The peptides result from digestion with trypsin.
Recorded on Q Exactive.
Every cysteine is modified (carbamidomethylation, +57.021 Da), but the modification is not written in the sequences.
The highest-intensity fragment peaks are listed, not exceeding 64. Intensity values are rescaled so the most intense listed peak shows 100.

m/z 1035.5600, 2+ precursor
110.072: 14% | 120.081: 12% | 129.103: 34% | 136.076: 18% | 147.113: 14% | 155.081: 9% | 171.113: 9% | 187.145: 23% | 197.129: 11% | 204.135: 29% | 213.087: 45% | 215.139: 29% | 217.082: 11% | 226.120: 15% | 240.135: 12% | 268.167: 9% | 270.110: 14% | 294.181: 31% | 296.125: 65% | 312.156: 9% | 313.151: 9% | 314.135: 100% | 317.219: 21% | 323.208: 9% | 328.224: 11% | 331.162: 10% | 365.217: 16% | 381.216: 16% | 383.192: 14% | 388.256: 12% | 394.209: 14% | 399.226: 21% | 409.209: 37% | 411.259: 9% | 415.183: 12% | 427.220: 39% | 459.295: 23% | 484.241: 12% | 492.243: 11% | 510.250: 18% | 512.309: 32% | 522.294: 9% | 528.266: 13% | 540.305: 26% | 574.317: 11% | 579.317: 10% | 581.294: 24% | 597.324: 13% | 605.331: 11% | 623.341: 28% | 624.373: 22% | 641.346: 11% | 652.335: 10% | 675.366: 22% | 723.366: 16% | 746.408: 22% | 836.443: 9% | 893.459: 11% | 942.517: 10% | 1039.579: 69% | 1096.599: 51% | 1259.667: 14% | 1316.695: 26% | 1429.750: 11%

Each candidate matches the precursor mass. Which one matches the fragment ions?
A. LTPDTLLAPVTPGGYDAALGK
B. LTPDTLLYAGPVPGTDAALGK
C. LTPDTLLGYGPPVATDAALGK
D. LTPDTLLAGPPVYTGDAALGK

C fits best. The counts of b and y ions that match are 12 for A, 13 for B, 18 for C and 12 for D.

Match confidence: firm
Fragment assignments:
129.103 y1-H2O
136.076 Imm-Y
147.113 y1
155.081 internal GP
171.113 internal LG
187.145 a2
197.129 b2-H2O
204.135 y2
213.087 internal PD
215.139 b2
217.082 internal DT
268.167 internal PVA
294.181 b3-H2O
296.125 internal TPD-H2O
314.135 internal TPD
317.219 y3
328.224 internal TLL
365.217 internal PPVA
388.256 y4
399.226 a4
409.209 b4-H2O
415.183 internal TPDT
427.220 b4
459.295 y5
484.241 internal PVATD
510.250 b5-H2O
528.266 b5
540.305 internal PDTLL
574.317 y6
581.294 internal PPVATD
597.324 internal PDTLLG
623.341 b6-H2O
641.346 b6
675.366 y7
746.408 y8
942.517 y10
1039.579 y11
1096.599 y12
1259.667 y13
1316.695 y14
1429.750 y15